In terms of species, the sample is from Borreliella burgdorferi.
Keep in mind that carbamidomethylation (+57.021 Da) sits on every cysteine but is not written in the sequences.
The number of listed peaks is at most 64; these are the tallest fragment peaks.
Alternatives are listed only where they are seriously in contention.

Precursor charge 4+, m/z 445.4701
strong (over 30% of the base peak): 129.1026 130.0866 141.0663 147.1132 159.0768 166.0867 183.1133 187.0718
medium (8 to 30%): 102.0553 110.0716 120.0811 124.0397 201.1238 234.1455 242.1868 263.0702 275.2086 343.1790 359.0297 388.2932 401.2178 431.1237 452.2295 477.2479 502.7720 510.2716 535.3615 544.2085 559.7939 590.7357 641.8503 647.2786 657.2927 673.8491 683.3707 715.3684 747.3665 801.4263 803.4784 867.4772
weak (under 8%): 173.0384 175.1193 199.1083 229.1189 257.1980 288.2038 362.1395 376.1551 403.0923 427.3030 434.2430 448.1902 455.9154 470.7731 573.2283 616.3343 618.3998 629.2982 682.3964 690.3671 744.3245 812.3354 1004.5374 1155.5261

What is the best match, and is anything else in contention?
1. GEVM[Oxidation]DLNHGQM[Oxidation]FLKK - high

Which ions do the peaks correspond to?
immonium E (102.0553) | immonium H (110.0716) | immonium F (120.0811) | y1-H2O (129.1026) | y1-NH3 (130.0866) | y1 (147.1132) | a2 (159.0768) | b2 (187.0718) | y2-H2O (257.1980) | y2 (275.2086) | internal VM[Oxidation]D (362.1395) | internal EVM[Oxidation] (376.1551) | y3 (388.2932) | y7²⁺ (434.2430) | b8-NH3²⁺ (448.1902) | y8-CH4SO²⁺ (470.7731) | y8²⁺ (502.7720) | y4 (535.3615) | y9²⁺ (559.7939) | y10²⁺ (616.3343) | y5-CH4SO (618.3998) | y11-CH4SO²⁺ (641.8503) | y11²⁺ (673.8491) | y5 (682.3964) | y12-CH4SO²⁺ (715.3684) | b13-NH3²⁺ (744.3245) | y12²⁺ (747.3665) | y7-CH4SO (803.4784) | y7 (867.4772) | y8 (1004.5374)

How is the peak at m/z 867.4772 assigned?
That peak, m/z 867.4772, is y7: the last 7 residues (GQMFLKK), charge 1+.

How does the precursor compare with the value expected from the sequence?
Theoretical m/z 445.4696; mass error +1.2 ppm.

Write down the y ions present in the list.
y1, y2, y3, y4, y5, y7, y8, y9, y10, y11 and y12.

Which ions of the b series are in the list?
b2.